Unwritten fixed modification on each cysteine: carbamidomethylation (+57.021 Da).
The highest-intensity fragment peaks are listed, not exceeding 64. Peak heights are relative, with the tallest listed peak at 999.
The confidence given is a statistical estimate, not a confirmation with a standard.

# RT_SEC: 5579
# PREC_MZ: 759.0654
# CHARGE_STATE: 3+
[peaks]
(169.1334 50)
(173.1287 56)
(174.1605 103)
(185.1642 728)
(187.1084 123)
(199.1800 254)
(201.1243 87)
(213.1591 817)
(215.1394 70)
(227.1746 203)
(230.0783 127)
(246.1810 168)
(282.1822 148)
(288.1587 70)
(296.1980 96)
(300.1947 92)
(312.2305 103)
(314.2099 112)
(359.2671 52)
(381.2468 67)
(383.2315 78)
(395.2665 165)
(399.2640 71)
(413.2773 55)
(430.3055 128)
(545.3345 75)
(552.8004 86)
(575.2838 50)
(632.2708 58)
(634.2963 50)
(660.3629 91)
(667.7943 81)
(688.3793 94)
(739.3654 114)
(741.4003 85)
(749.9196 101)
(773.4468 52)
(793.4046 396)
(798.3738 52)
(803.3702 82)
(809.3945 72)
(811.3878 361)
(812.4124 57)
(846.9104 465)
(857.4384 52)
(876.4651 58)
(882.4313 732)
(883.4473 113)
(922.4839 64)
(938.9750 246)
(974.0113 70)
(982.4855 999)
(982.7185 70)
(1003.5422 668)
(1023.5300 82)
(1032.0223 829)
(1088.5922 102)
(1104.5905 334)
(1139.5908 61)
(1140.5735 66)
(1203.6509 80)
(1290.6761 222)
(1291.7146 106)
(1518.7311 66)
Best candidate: VLVSLAAGGRDEGNYLDDALVK
P(correct): 99%
Modifications: none | Calculated mass: 2274.1856 Da | Precursor mass error: -4.9 ppm | Intensity explained: 58% | Neutral mass: 2274.174 Da | Order not shown by the fragments: V1-L2, G8-Y15, V21-K22
Annotated peaks:
| m/z | ion |
|---|---|
| 982.4855 | y19²⁺ |
| 1032.0223 | y20²⁺ |
| 213.1591 | b2 |
| 882.4313 | y17²⁺ |
| 185.1642 | a2 |
| 846.9104 | y16²⁺ |
| 811.3878 | y15²⁺ |
| 938.9750 | y18²⁺ |
| 246.1810 | y2 |
| 282.1822 | internal LVS-H2O |
| 430.3055 | y4 |
| 187.1084 | internal VS |
| 312.2305 | b3 |
| 300.1947 | internal LVS |
| 660.3629 | y6 |
| 201.1243 | internal SL |
| 1023.5300 | y20-NH3²⁺ |
| 545.3345 | y5 |
| 399.2640 | b4 |
| 381.2468 | b4-H2O |
| 173.1287 | internal SL-CO |
| 413.2773 | y4-NH3 |
| 857.4384 | b17-NH3²⁺ |
| 773.4468 | y7 |
| 359.2671 | y3 |

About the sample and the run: Species sampled: Cricetulus griseus. Sample details: strain: CHO-K1 (monoclonal antibody producing); material: cells; medium: SFM-II; treatment: temperature shift to 31 °C. enzyme=trypsin. Mass spectrometer: Orbitrap Eclipse. Fragmentation method: HCD.